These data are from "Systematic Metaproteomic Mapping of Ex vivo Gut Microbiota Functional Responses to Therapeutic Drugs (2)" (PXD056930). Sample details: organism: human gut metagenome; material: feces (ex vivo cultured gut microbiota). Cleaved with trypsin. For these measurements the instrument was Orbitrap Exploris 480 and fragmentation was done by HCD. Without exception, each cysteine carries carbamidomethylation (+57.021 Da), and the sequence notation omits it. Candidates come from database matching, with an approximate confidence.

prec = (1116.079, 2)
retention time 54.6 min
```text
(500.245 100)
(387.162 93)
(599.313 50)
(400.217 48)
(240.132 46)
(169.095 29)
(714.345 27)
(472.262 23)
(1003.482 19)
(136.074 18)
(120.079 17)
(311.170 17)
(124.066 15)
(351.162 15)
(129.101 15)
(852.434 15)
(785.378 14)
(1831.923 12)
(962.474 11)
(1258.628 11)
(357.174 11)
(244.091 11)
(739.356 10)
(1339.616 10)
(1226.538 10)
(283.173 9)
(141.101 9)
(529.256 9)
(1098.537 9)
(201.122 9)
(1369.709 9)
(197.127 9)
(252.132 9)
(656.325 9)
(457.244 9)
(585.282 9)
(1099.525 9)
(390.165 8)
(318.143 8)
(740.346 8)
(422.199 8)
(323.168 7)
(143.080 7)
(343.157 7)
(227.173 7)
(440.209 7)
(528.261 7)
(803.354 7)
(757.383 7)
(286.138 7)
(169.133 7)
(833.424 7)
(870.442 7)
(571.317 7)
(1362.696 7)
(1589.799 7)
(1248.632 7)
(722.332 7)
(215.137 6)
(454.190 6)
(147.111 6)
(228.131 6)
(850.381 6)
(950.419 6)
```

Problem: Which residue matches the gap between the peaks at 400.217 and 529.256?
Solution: The gap amounts to 129.039; the matching residue is glutamate (E) at residue mass 129.043.

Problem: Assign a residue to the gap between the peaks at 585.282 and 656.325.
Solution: Delta = 71.043; match: alanine (A) (residue mass 71.037).

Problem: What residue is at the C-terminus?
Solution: It is alanine (A).

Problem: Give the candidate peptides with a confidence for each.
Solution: EVNELATILKEEYGIEPAAAA (99%)

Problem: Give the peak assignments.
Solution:
136.074 → Y immonium
143.080 → y2-H2O
201.122 → a2
240.132 → internal PAA
311.170 → internal PAAA
343.157 → b3
357.174 → internal NEL
400.217 → y5
454.190 → b4-H2O
529.256 → y6
585.282 → b5
656.325 → b6
739.356 → b7-H2O
740.346 → b7-NH3
757.383 → b7
852.434 → b8-H2O
870.442 → b8
1248.632 → y12
1369.709 → b12
1589.799 → b14
1831.923 → b16

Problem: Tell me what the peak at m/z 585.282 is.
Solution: The peak at m/z 585.282 is b5: the first 5 residues (EVNEL), charge 1+.

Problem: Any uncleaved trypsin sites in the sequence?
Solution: 1; cleavage was missed after K10.

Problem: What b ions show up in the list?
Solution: b3, b5, b6, b7, b8, b12, b14 and b16.

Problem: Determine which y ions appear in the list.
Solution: y5, y6 and y12.